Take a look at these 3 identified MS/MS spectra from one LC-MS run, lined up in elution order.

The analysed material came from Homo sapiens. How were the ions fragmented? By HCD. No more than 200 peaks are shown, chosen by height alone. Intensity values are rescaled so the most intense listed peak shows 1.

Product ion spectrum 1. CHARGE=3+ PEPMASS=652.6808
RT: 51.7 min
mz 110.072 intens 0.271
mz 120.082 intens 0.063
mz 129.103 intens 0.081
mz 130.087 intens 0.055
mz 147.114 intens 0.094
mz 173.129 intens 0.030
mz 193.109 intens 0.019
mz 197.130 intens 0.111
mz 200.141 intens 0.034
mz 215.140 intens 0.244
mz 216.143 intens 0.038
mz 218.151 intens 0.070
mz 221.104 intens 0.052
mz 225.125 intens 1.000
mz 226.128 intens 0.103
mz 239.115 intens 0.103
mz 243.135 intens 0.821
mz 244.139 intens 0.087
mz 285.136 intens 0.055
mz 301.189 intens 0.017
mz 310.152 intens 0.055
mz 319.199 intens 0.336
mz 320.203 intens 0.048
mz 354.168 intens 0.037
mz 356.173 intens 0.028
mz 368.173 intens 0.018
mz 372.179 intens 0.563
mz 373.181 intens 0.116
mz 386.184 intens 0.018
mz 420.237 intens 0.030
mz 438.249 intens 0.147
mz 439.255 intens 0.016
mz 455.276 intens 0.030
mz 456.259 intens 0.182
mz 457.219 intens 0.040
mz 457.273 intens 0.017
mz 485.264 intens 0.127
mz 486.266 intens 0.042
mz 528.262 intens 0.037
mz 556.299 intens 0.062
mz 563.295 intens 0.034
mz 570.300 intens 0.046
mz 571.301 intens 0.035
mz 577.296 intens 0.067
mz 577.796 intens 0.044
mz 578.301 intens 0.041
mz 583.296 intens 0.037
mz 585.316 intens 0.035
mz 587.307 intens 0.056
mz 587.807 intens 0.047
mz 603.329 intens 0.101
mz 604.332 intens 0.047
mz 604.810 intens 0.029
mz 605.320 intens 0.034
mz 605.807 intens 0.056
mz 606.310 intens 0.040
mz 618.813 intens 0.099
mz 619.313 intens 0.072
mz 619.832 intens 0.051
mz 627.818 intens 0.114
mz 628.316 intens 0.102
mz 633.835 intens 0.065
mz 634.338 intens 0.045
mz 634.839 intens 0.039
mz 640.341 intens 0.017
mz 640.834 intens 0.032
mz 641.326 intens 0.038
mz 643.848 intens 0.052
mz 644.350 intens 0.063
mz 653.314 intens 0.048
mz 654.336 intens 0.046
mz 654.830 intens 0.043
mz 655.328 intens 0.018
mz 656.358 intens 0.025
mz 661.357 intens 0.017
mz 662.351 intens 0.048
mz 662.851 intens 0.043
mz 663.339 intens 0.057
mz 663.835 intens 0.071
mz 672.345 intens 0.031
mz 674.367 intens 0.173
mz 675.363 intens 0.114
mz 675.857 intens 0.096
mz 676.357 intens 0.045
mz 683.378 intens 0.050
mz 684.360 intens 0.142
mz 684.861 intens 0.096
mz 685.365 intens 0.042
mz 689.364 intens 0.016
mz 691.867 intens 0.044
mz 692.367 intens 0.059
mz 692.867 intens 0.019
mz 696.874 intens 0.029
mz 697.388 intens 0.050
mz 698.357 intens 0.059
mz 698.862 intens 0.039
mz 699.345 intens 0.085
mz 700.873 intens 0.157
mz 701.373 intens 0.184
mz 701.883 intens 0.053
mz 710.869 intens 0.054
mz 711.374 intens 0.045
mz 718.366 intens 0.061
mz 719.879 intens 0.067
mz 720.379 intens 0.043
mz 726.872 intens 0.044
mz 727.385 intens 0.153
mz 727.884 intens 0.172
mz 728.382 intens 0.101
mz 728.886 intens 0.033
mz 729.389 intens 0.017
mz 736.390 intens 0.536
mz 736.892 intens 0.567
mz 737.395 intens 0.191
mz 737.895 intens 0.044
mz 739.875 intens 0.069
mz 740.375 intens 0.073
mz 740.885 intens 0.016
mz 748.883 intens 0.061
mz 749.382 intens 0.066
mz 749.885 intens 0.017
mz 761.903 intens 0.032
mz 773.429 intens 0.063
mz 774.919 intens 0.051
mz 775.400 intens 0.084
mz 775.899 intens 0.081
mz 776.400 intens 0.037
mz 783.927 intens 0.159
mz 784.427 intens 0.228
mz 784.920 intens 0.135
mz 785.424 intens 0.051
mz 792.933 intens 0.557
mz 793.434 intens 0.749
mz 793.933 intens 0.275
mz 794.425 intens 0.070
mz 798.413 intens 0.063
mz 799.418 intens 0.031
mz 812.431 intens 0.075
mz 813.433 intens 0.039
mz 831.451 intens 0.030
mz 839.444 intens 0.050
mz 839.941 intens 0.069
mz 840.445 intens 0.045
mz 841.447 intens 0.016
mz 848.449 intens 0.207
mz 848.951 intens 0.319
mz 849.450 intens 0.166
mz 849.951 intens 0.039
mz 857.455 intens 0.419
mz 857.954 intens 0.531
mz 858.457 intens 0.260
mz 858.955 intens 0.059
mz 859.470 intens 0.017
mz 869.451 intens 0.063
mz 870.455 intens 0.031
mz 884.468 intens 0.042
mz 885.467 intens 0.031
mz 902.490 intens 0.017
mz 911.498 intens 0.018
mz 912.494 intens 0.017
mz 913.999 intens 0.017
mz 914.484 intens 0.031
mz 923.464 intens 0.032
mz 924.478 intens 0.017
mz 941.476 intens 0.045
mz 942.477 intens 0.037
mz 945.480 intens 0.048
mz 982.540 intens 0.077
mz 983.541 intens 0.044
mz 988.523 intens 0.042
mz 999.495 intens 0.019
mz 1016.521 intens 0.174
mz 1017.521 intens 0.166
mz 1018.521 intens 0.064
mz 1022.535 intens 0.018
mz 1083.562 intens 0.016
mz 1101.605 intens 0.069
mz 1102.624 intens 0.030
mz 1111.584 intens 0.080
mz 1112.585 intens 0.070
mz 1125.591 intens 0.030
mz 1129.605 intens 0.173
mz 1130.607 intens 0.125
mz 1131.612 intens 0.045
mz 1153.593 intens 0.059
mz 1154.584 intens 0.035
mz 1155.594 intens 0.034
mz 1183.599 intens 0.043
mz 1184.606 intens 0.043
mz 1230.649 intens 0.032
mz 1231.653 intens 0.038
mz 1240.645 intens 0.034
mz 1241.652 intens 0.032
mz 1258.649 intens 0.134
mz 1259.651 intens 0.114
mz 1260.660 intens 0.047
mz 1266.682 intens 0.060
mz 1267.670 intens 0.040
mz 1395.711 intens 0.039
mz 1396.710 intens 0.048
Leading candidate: (ac)-SIELANIRDEVAFHTAK
Conf.: 0.99
Backbone bonds with an ion: 14 of 16; Protein match: Microtubule-associated tumor suppressor candidate 2 (MTUS2, Q5JR59); Species: Homo sapiens
Fragment ions: 225.125 [b2-18]; 243.135 [b2]; 793.434 [y14^2 iso1]; 736.892 [y13^2 iso1]; 372.179 [b3]; 792.933 [y14^2]; 736.390 [y13^2]; 857.954 [y15^2 iso1]; 857.455 [y15^2]; 319.199 [y3]; 848.951 [y15-18^2 iso1]; 793.933 [y14^2 iso2]; 110.072 [imm H]; 858.457 [y15^2 iso2]; 215.140 [a2]; 784.427 [y14-18^2 iso1]; 848.449 [y15-18^2]; 737.395 [y13^2 iso2]; 701.373 [y12^2 iso1]; 456.259 [y4]; 674.367 [y6]; 727.884 [y13-17^2]; 849.450 [y15-18^2 iso2]; 783.927 [y14-18^2]; 700.873 [y12^2]; 727.385 [y13-18^2]; 438.249 [y4-18]; 485.264 [b4]; 373.181 [b3 iso1]; 239.115 [HT internal]; 226.128 [b2-18 iso1]; 603.329 [y5]; 728.382 [y13-17^2 iso1]; 147.114 [y1]; 244.139 [b2 iso1]; 129.103 [y1-18]; 218.151 [y2]; 120.082 [imm F]; 644.350 [y11^2 iso1]; 773.429 [y7]; 556.299 [b5]; 692.367 [y12-18^2 iso1]; 858.955 [y15^2 iso3]; 587.307 [y10^2]; 310.152 [HTA internal]; 130.087 [y1-17]; 285.136 [FH internal]; 221.104 [HT-18 internal]; 643.848 [y11^2]; 320.203 [y3 iso1]; 587.807 [y10^2 iso1]; 604.332 [y5 iso1]; 691.867 [y12-18^2]; 737.895 [y13^2 iso3]; 1184.606 [b10 iso1]; 1183.599 [b10]; 486.266 [b4 iso1]; 884.468 [y8-18]; 457.219 [AFHT internal]; 849.951 [y15-18^2 iso3]; 216.143 [a2 iso1]; 583.296 [b10-18^2]; 354.168 [b3-18]; 585.316 [y5-18]; 200.141 [y2-18]; 728.886 [y13-17^2 iso2]; 885.467 [y8-18 iso1]; 455.276 [ANIR internal]; 356.173 [AFH internal]; 656.358 [y6-18]; 999.495 [y9-18]; 692.867 [y12-18^2 iso2]; 386.184 [FHT internal]; 368.173 [FHT-18 internal]; 913.999 [y16^2]; 301.189 [y3-18]; 729.389 [y13-17^2 iso3]; 439.255 [y4-18 iso1]

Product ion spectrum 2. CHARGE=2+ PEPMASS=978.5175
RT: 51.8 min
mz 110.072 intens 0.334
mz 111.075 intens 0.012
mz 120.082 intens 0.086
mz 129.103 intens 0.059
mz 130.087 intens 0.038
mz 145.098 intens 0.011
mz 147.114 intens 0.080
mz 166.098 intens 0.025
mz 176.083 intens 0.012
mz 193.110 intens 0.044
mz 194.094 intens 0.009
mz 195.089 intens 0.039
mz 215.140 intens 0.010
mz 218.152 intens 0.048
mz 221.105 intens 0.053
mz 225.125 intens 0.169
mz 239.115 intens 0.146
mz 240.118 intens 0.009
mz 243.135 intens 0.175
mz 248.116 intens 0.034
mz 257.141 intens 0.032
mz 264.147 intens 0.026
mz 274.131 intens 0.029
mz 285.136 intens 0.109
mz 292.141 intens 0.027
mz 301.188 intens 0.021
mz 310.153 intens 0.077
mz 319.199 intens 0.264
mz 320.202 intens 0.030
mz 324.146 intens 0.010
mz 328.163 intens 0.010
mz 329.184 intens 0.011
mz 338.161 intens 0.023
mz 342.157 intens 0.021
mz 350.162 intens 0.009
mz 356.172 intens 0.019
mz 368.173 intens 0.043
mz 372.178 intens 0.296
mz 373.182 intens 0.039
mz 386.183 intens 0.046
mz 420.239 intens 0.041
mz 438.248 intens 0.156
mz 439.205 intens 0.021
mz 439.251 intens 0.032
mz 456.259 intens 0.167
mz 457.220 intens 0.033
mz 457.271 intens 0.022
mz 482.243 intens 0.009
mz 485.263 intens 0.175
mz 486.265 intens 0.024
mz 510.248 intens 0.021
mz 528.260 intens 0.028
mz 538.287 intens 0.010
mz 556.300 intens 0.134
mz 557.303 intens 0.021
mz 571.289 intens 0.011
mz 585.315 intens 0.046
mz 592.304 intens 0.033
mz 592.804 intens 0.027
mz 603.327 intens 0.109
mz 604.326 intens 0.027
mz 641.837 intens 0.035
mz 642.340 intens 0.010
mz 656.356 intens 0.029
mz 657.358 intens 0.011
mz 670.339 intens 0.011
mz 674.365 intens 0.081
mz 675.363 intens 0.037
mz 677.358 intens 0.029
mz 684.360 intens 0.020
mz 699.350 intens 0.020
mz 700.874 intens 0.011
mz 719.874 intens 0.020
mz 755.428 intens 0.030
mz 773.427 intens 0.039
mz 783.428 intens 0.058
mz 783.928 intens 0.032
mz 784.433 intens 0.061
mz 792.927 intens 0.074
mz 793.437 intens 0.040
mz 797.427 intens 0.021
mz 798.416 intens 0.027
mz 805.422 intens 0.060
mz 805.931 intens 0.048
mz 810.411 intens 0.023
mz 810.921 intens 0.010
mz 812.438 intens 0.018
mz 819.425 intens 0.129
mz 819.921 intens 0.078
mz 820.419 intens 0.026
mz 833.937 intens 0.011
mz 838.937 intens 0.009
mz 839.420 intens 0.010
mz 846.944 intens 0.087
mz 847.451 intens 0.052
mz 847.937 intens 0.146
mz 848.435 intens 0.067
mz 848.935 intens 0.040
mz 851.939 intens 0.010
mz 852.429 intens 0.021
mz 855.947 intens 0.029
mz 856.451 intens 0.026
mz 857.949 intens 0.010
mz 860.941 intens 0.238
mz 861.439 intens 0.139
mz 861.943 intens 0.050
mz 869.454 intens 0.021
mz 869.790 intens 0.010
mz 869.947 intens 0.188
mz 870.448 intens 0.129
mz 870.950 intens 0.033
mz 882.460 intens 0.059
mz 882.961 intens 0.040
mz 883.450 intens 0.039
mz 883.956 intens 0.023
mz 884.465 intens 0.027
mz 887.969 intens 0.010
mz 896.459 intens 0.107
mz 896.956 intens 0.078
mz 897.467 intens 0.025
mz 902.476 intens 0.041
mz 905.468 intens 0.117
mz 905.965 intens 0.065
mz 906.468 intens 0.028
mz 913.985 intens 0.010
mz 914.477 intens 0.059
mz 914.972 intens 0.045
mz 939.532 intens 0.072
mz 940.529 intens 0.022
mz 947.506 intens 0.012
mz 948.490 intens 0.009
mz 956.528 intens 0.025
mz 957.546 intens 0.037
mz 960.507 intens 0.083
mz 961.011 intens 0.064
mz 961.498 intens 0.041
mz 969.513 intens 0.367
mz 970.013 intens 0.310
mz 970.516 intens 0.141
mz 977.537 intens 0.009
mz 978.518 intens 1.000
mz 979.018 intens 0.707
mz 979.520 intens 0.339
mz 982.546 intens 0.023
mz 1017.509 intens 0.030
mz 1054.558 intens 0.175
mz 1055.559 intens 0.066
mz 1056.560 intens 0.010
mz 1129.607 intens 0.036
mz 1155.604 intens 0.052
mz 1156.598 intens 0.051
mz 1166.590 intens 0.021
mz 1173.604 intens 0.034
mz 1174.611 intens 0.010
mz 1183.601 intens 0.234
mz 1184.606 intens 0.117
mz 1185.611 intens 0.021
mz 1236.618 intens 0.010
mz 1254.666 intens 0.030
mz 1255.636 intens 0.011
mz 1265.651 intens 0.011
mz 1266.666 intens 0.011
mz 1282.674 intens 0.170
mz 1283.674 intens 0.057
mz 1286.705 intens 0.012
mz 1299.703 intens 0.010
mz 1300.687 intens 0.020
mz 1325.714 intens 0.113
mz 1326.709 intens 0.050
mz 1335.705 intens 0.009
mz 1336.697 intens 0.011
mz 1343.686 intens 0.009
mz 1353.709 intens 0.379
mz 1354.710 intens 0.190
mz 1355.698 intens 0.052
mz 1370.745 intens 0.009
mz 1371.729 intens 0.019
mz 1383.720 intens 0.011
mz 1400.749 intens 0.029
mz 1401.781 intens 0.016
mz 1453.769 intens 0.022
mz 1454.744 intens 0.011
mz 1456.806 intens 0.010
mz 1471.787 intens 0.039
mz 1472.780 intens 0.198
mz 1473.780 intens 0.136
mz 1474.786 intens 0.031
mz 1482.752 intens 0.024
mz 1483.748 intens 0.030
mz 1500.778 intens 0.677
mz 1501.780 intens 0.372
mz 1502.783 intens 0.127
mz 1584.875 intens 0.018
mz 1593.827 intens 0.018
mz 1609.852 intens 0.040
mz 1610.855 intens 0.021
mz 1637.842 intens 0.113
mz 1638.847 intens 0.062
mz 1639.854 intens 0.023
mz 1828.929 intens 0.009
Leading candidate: (ac)-SIELANIRDEVAFHTAK
Conf.: 0.99
Backbone bonds with an ion: 16 of 16; Protein match: Microtubule-associated tumor suppressor candidate 2 (MTUS2, Q5JR59); Species: Homo sapiens
Fragment ions: 978.518 [p^2]; 979.018 [p^2 iso1]; 1500.778 [b13]; 1353.709 [b12]; 1501.780 [b13 iso1]; 969.513 [p-18^2]; 979.520 [p^2 iso2]; 110.072 [imm H]; 970.013 [p-18^2 iso1]; 372.178 [b3]; 319.199 [y3]; 860.941 [b15-18^2]; 1183.601 [b10]; 1472.780 [a13]; 1354.710 [b12 iso1]; 869.947 [b15^2]; 243.135 [b2]; 1054.558 [b9]; 485.263 [b4]; 1282.674 [b11]; 225.125 [b2-18]; 456.259 [y4]; 438.248 [y4-18]; 239.115 [HT internal]; 970.516 [p-18^2 iso2]; 861.439 [b15-18^2 iso1]; 1473.780 [a13 iso1]; 556.300 [b5]; 870.448 [b15^2 iso1]; 819.425 [b14^2]; 1502.783 [b13 iso2]; 905.468 [b16^2]; 1184.606 [b10 iso1]; 1637.842 [b14]; 1325.714 [a12]; 285.136 [FH internal]; 603.327 [y5]; 896.459 [b16-18^2]; 120.082 [imm F]; 674.365 [y6]; 147.114 [y1]; 819.921 [b14^2 iso1]; 896.956 [b16-18^2 iso1]; 310.153 [HTA internal]; 792.927 [y14^2]; 939.532 [b8]; 1055.559 [b9 iso1]; 905.965 [b16^2 iso1]; 1638.847 [b14 iso1]; 129.103 [y1-18]; 783.428 [b7]; 1283.674 [b11 iso1]; 221.105 [HT-18 internal]; 1155.604 [y10-18]; 1156.598 [y10-18 iso1]; 861.943 [b15-18^2 iso2]; 1326.709 [a12 iso1]; 218.152 [y2]; 585.315 [y5-18]; 386.183 [FHT internal]; 368.173 [FHT-18 internal]; 902.476 [y8]; 1609.852 [a14]; 773.427 [y7]; 373.182 [b3 iso1]; 1471.787 [y13]; 130.087 [y1-17]; 675.363 [y6 iso1]; 641.837 [b11^2]; 1173.604 [y10]; 870.950 [b15^2 iso2]; 457.220 [AFHT internal]; 592.304 [b10^2]; 257.141 [FH-28 internal]; 439.251 [y4-18 iso1]; 1474.786 [a13 iso2]; 1483.748 [b13-17]; 1017.509 [y9]; 755.428 [y7-18]; 320.202 [y3 iso1]; 656.356 [y6-18]; 1400.749 [y12]; 677.358 [b12^2]; 906.468 [b16^2 iso2]; 592.804 [b10^2 iso1]; 604.326 [y5 iso1]; 292.141 [HTA-18 internal]; 820.419 [b14^2 iso2]; 1482.752 [b13-18]; 486.265 [b4 iso1]; 810.411 [b14-18^2]; 1639.854 [b14 iso2]; 457.271 [a4]; 940.529 [b8 iso1]; 1453.769 [y13-18]; 1610.855 [a14 iso1]; 1166.590 [b10-17]; 1185.611 [b10 iso2]; 301.188 [y3-18]; 557.303 [b5 iso1]; 356.172 [AFH internal]; 1584.875 [y14]; 111.075 [imm H iso1]; 1286.705 [y11]; 1383.720 [y12-17]; 1454.744 [y13-17]; 1336.697 [b12-17]; 1265.651 [b11-17]; 657.358 [y6-18 iso1]; 700.874 [y12^2]; 670.339 [b6]; 215.140 [a2]; 538.287 [b5-18]; 1056.560 [b9 iso2]; 913.985 [y16^2]; 642.340 [b11^2 iso1]; 1174.611 [y10 iso1]; 240.118 [HT internal iso1]; 1335.705 [b12-18]

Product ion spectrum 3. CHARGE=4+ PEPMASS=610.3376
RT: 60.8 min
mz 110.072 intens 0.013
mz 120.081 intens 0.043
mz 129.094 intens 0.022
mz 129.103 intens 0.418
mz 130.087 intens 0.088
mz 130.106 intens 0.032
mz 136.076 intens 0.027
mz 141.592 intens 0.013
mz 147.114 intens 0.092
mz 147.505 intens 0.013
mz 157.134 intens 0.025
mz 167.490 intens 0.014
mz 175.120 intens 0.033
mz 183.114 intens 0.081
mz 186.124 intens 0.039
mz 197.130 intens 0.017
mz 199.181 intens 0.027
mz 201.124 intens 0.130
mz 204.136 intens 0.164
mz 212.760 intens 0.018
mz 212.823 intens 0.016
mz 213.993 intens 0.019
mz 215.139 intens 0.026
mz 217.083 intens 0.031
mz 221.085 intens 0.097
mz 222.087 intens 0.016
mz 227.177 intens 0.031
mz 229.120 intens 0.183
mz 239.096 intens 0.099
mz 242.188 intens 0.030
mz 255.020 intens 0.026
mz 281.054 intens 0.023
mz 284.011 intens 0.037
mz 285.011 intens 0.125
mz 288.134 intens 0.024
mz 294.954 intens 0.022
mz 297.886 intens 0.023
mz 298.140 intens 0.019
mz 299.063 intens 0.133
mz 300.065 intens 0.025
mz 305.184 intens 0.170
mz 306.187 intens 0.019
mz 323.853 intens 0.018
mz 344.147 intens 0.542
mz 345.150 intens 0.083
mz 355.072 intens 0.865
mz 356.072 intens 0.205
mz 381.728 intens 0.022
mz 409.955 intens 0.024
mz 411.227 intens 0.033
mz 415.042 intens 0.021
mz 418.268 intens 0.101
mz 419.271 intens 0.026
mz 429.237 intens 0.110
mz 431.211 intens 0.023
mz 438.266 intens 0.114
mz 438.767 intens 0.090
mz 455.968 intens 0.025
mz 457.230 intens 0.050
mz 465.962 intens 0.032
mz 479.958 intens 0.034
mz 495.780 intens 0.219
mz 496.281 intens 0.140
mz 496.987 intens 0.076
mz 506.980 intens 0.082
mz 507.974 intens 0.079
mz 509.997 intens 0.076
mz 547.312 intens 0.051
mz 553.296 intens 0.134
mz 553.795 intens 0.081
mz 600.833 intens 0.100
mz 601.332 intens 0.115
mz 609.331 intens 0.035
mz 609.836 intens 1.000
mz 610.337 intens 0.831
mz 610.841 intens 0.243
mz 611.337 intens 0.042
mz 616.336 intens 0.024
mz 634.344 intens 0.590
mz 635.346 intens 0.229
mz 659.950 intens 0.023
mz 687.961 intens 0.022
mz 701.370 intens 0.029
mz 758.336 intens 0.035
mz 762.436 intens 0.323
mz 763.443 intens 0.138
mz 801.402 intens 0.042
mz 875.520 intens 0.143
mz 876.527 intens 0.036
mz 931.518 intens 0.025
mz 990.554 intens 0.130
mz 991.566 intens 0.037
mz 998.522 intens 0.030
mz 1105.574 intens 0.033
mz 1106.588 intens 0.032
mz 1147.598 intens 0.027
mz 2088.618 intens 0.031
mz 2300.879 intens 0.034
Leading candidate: AAFKTLFGRDLLDDLKSELTGK
Conf.: 0.90
Backbone bonds with an ion: 10 of 21; Protein match: Annexin A5 (ANXA5, P08758); Species: Homo sapiens
Fragment ions: 610.337 [p^4]; 634.344 [y6]; 344.147 [LDD internal]; 129.103 [y1-18]; 762.436 [y7]; 635.346 [y6 iso1]; 495.780 [y9^2]; 305.184 [y3]; 204.136 [y2]; 875.520 [y8]; 496.281 [y9^2 iso1]; 763.443 [y7 iso1]; 553.296 [y10^2]; 201.124 [y4-17^2]; 990.554 [y9]; 601.332 [y11-18^2 iso1]; 438.266 [y8^2]; 418.268 [y4]; 600.833 [y11-18^2]; 147.114 [y1]; 438.767 [y8^2 iso1]; 130.087 [y1-17]; 345.150 [LDD internal iso1]; 553.795 [y10^2 iso1]; 547.312 [y5]; 457.230 [DLLD internal]; 120.081 [imm F]; 186.124 [y2-18]; 991.566 [y9 iso1]; 876.527 [y8 iso1]; 1105.574 [y10]; 130.106 [y1-18 iso1]; 419.271 [y4 iso1]; 616.336 [y6-18]; 381.728 [y7^2]; 306.187 [y3 iso1]